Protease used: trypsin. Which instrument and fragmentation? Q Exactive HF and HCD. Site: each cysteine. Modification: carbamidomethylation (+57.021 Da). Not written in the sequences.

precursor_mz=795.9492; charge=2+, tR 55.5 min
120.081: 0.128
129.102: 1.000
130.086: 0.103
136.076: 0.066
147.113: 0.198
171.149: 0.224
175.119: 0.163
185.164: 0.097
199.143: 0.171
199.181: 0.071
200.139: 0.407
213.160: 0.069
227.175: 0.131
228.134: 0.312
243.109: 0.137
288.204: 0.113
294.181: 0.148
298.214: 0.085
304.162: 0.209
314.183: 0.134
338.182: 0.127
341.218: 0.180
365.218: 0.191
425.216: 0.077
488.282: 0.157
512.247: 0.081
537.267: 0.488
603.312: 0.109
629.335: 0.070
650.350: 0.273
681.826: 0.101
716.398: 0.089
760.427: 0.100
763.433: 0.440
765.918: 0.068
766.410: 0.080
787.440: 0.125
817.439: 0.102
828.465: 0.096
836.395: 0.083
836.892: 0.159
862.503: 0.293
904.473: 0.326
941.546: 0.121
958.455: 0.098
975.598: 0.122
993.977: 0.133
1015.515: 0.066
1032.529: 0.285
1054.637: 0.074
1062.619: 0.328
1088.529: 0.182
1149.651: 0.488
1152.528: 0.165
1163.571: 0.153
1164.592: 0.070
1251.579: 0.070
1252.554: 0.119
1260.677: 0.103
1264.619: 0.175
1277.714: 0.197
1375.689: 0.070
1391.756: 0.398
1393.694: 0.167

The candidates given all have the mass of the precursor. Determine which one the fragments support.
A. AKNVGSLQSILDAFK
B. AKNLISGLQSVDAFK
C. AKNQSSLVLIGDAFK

Candidate C: AKNQSSLVLIGDAFK. How many b and y ions does each candidate match? 8 for A, 8 for B and 16 for C.

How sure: near certain
Peak labels:
  129.10 y1-H2O
  537.27 y5
  1149.65 y11
  763.43 y7
  200.14 b2
  1391.76 y13
  1062.62 y10
  862.50 y8
  650.35 y6
  147.11 y1
  1277.71 y12
  365.22 y3
  294.18 y2
  243.11 int NQ
  314.18 b3
  227.18 int LI
  120.08 immonium F
  787.44 prec-NH3²⁺
  941.55 b9
  130.09 y1-NH3
  1260.68 y12-NH3
  760.43 y14²⁺
  185.16 int LV-CO
  828.47 b8
  512.25 b5-NH3
  425.22 b4-NH3
  199.18 int LI-CO
  213.16 int LV
Likely also present: VVETMQSTLDAEIR (2+, m/z 796.40): y1 175.12, b2 199.14, y2 288.20, y4 488.28, y5 603.31, y6 716.40, y7 817.44, y8 904.47, y9 1032.53, y10 1163.57, y11 1264.62